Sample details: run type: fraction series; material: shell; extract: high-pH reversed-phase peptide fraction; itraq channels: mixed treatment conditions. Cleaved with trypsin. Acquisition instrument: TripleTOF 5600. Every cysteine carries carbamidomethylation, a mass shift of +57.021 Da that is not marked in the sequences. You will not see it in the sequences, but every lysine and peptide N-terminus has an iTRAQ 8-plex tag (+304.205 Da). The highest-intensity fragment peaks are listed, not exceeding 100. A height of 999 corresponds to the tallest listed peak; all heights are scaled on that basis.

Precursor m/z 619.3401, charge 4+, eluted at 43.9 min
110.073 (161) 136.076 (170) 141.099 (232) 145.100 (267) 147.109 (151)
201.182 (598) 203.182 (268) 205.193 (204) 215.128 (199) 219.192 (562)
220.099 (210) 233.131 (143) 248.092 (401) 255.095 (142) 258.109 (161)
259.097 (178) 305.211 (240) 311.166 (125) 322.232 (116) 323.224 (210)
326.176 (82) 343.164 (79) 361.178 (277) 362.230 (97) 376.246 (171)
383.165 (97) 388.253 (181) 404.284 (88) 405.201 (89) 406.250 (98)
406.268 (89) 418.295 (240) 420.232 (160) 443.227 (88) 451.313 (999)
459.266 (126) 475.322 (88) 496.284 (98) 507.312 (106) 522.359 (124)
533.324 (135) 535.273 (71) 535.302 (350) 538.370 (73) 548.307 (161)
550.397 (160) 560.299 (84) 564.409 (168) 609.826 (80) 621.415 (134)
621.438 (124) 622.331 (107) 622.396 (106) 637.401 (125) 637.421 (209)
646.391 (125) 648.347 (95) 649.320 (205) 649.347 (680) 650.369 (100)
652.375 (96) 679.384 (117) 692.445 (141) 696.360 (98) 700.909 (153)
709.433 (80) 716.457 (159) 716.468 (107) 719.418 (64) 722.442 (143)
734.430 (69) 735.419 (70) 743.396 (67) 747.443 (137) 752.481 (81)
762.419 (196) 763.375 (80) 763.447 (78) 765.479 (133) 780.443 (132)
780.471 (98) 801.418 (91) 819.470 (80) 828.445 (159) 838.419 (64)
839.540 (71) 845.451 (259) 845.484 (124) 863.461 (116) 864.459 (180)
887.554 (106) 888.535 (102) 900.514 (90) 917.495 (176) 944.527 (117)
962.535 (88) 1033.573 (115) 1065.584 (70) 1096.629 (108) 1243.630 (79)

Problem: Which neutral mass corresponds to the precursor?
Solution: 2473.331 Da [(m/z − 1.00728) × 4].

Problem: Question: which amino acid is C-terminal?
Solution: Lysine [K].

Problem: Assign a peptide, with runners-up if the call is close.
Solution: TENLTVAEGVESTFAGLK (99%)

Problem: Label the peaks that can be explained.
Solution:
305.211 → tag ion
406.268 → b1
451.313 → y1
507.312 → a2
535.302 → b2
564.409 → y2
621.415 → y3
648.347 → y10-NH3(2+)
649.347 → b3
692.445 → y4
734.430 → a4
762.419 → b4
839.540 → y5
845.451 → b5-H2O
863.461 → b5
944.527 → b6-H2O
962.535 → b6
1033.573 → b7